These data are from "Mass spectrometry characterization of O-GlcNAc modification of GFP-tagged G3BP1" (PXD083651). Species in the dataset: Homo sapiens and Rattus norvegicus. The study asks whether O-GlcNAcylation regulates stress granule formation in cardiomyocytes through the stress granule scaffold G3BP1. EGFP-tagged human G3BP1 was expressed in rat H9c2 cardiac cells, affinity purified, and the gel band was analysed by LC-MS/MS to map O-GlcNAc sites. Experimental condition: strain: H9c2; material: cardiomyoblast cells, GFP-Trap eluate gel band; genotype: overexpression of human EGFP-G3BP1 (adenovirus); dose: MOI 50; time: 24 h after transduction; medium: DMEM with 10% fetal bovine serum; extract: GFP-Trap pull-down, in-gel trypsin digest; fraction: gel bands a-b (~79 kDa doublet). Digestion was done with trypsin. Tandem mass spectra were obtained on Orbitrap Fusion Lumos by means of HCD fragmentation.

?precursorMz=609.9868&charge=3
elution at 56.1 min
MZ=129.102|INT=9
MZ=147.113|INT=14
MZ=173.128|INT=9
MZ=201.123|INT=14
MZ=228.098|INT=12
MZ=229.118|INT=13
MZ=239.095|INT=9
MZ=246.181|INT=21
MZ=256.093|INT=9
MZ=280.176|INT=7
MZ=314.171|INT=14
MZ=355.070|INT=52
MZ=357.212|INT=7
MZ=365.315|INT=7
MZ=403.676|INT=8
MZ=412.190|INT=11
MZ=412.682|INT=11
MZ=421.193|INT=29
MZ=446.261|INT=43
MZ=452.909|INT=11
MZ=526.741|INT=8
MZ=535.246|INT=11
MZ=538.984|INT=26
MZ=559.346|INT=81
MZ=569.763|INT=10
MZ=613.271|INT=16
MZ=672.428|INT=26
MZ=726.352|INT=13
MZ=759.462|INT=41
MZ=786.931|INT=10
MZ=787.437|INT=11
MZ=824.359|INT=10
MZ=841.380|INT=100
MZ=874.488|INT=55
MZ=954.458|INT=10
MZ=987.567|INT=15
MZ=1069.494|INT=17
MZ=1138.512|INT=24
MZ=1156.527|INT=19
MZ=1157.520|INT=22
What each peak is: 129.10 is y1-H2O | 147.11 is y1 | 173.13 is int(SL-CO) | 201.12 is int(SL) | 228.10 is a2 | 229.12 is int(LD) | 246.18 is y2 | 256.09 is b2 | 280.18 is y5++ | 314.17 is int(IAE) | 357.21 is y3-H2O | 412.19 is b7-H2O++ | 412.68 is b7-NH3++ | 421.19 is b7++ | 446.26 is y4 | 526.74 is b9-NH3++ | 535.25 is b9++ | 559.35 is y5 | 569.76 is b10-H2O++ | 613.27 is b5 | 672.43 is y6 | 726.35 is b6 | 759.46 is y7 | 786.93 is y14++ | 787.44 is y14++ isotope | 824.36 is b7-NH3 | 841.38 is b7 | 874.49 is y8 | 954.46 is b8 | 987.57 is y9 | 1069.49 is b9 | 1138.51 is b10-H2O | 1156.53 is b10 | 1157.52 is b10 isotope
Sequence: [+26.0157]-DNNRSLDLDSIIAEVK
Conf.: likely
Precursor neutral mass: 1826.939 Da